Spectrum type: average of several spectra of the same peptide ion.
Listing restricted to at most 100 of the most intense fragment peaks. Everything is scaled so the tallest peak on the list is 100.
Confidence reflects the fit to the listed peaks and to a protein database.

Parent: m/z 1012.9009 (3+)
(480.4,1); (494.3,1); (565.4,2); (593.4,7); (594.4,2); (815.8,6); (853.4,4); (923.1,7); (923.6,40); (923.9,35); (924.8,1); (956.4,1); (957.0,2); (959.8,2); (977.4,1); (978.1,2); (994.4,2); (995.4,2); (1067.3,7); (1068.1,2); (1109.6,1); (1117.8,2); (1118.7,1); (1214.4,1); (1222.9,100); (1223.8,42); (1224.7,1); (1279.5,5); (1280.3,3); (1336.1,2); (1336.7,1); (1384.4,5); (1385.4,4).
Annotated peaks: 1067.3 = y19++, 1117.8 = y20++, 1222.9 = y22++, 815.8 = y22+++, 1279.5 = y23++, 853.4 = y23+++, 1384.4 = y25++, 923.6 = y25+++, 593.4 = b6, 594.4 = b6 13C
Potential peptides:
* LGVPLLPLTPAVYHGAAEKPIEQPIQER | highly likely
Explained intensity: 60%
Cleavages seen: 5 of 27
Order taken from the database: L1-V3, P4-L5, P7-L8, P10-R28

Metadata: Sample species: Rattus norvegicus. Frag. method: CID. The fragment scans are low resolution (about ±0.5 m/z).